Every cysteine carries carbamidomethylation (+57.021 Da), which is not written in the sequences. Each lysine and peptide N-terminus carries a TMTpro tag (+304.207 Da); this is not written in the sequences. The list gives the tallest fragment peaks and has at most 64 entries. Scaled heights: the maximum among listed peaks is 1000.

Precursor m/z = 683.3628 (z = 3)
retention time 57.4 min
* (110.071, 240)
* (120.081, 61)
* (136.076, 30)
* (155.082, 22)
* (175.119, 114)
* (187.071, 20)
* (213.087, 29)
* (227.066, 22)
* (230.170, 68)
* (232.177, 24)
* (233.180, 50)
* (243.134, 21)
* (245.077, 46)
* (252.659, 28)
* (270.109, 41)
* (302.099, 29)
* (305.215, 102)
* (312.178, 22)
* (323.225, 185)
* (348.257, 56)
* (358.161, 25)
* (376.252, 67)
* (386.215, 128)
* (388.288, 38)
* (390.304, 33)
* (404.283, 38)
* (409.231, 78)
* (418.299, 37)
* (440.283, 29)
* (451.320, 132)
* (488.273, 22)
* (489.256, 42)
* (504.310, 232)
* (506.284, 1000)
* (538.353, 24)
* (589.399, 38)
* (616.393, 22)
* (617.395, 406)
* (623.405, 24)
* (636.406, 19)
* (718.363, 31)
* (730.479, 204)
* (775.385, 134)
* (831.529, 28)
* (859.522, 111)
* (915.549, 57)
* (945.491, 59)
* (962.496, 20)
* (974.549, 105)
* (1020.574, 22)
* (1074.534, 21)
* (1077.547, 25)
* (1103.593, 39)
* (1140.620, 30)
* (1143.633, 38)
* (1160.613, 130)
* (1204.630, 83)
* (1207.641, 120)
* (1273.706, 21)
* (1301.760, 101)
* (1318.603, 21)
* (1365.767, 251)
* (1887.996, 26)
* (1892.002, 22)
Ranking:
#1 AQLLEDEGLGPDPPHR (almost certain)
Calculated mass: 2047.0659 Da | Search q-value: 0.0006 | Source protein: Disabled homolog 2-interacting protein (Dab2ip, Q6P730) | Protein positions: 818-833 | Protein's organism: Rattus norvegicus | Peptide ends: one end was not made by the enzyme
Fragment ions:
- y1, 175.119
- y2, 312.178
- y3, 409.231
- y4, 506.284
- y6, 718.363
- y7, 775.385
- y9, 945.491
- y10, 1074.534
- y12, 1318.603
- b1, 376.252
- b2, 504.310
- b3, 617.395
- b4, 730.479
- b5, 859.522
- b6, 974.549
- b7, 1103.593
- b8, 1160.613
- b9, 1273.706
- y4-H2O, 488.273
- y4-NH3, 489.256
- a1, 348.257
- a3, 589.399
- a5, 831.529
- int(GP), 155.082
- int(EG), 187.071
- int(PD), 213.087
- int(ED-H2O), 227.066
- int(LE), 243.134
- int(ED), 245.077
- int(GPD), 270.109
- int(DEG), 302.099
- int(LED), 358.161
- imm H, 110.071
- cleaved tag, 305.215

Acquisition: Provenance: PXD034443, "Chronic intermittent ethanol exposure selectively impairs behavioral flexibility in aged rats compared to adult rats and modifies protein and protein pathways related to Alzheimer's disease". This one is from Rattus norvegicus. Experimental condition: material: hippocampus; time: aged (70 weeks old at start); tmt mix: ethanol gavage and water gavage rats; fraction: 12. The peptides result from digestion with trypsin. Acquisition instrument: Q Exactive HF.